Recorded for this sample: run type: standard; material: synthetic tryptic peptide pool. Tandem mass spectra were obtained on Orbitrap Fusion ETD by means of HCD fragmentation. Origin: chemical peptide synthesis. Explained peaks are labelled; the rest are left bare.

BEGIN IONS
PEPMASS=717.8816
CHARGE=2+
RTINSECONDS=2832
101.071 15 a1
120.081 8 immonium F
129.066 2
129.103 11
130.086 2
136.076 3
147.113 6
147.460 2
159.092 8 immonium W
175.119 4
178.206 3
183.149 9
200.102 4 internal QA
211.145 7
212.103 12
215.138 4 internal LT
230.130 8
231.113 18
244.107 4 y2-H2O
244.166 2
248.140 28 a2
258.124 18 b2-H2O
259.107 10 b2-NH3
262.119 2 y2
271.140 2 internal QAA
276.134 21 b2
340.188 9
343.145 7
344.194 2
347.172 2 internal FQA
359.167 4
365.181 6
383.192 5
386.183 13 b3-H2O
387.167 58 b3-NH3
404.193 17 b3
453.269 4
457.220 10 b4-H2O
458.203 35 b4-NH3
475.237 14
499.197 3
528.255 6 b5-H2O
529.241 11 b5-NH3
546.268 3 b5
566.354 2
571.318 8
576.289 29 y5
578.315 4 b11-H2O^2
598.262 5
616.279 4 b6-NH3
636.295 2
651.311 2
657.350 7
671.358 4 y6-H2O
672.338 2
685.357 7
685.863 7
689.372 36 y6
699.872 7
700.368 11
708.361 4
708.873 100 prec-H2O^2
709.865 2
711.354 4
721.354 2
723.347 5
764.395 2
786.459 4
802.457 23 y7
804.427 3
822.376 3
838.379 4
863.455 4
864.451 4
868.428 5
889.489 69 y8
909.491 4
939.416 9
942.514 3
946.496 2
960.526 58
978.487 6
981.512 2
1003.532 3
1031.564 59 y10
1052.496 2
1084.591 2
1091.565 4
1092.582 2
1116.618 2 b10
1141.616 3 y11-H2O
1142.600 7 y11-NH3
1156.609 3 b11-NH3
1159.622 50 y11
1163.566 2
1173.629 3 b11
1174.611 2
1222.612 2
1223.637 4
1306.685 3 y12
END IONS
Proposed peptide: QFQAASLLTRGWG (very strong)
Modified residues: none
Molecular formula: C65H99N19O18
Theoretical neutral mass: 1433.7415 Da
Precursor error: +4.9 ppm
Share of listed intensity explained: 66%
Bond coverage: 9 of 12
Observed mass: 1433.749 Da
Termini: one end was not made by the enzyme